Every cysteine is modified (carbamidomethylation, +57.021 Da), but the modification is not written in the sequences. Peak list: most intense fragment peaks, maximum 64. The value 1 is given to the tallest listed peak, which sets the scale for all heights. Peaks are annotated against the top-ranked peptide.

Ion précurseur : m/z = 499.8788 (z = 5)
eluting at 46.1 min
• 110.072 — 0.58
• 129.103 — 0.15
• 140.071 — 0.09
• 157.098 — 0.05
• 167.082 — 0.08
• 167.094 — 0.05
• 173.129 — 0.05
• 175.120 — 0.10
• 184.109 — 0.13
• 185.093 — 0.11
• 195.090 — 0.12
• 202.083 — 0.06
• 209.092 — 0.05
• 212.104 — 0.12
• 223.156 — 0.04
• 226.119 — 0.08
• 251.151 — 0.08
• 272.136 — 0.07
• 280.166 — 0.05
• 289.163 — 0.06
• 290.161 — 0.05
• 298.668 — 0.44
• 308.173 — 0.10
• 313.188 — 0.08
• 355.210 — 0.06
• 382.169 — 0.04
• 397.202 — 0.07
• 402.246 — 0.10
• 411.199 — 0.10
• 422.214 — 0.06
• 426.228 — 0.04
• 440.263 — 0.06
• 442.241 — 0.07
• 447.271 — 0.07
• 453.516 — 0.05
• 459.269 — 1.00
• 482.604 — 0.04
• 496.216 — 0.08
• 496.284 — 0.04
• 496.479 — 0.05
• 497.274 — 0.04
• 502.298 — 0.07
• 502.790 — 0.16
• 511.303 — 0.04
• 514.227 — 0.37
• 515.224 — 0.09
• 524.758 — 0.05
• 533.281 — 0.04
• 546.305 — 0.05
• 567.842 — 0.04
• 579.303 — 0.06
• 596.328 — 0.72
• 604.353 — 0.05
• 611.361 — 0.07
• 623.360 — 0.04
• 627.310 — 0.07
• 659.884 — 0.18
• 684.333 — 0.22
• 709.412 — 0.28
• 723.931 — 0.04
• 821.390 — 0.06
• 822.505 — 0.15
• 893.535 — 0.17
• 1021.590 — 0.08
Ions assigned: y1 at 175.120, y2 at 289.163, y3 at 402.246, y4 at 459.269, y5 at 596.328, y5^2+ at 298.668, y6 at 709.412, y6^2+ at 355.210, y7 at 822.505, y8 at 893.535, y8^2+ at 447.271, y9 at 1021.590, y9^2+ at 511.303, y10^2+ at 567.842, y11^2+ at 611.361, y12^2+ at 659.884, y12^3+ at 440.263, y13^2+ at 723.931, y16^3+ at 604.353, y17^3+ at 623.360, y2-NH3 at 272.136, y4-NH3 at 442.241, y5-NH3 at 579.303, y9-NH3^2+ at 502.790, a2 at 185.093, int GH-CO at 167.094, int GH at 195.090, int SN at 202.083, int HL-CO at 223.156, int HL at 251.151, int LGH at 308.173, int KPS at 313.188, int NLGH at 422.214, int PSIQA at 497.274, imm. H at 110.072
ID: [-17.0265]-QTTSNLGHLNKPSIQALIHGLNR - 0.90
PTMs: cyclisation to pyroglutamate on the N-terminus | Monoisotopic mass: 2494.3405 Da | Cleavages seen: 15 of 22 | Source protein: 26S proteasome non-ATPase regulatory subunit 14 (PSMD14, O00487) | Position in protein: 176-198 | Measured neutral mass: 2494.358 Da | Order not shown by the fragments: Q1-L6, H8-N10

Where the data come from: The biological source of the sample is Homo sapiens. Protein digestion was performed with trypsin. These are HCD spectra.